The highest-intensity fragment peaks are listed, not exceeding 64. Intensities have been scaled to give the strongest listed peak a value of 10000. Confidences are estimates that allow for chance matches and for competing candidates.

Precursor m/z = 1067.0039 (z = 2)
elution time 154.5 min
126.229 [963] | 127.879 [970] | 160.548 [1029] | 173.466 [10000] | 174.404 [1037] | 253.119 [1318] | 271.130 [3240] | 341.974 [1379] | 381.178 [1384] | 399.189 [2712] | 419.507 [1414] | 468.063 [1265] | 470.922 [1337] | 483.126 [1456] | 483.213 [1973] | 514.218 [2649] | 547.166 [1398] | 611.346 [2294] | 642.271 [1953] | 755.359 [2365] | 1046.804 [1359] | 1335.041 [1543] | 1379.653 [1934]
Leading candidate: (+27.99)-ELQDQLEAEQYFSTLYK, weak
Measured neutral mass: 2131.993 Da
Marked peaks: 253.119: b2-H2O, 271.130: b2, 381.178: b3-H2O, 399.189: b3, 514.218: b4, 611.346: y5, 642.271: b5, 755.359: b6

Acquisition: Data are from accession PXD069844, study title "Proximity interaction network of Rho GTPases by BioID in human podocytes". The sample is from Homo sapiens. Sample details: material: immortalized podocytes, streptavidin pulldown; treatment: BioID bait Rac1; genotype: wild type. The digest was prepared with trypsin. The experiment used Orbitrap Fusion as its mass spectrometer.